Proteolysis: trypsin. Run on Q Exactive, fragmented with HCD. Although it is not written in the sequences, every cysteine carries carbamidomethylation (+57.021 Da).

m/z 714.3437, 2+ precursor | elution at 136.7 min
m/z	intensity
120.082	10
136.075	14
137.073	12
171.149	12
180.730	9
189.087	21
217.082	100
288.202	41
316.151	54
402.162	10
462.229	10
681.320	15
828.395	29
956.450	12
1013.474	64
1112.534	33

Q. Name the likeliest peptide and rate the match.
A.
#1 SEVVGQFYDDLR	99%

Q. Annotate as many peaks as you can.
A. 288.202 is y2, 681.320 is y5, 828.395 is y6, 956.450 is y7, 1013.474 is y8, 1112.534 is y9, 217.082 is b2, 316.151 is b3, 189.087 is a2, 120.082 is Imm-F, 136.075 is Imm-Y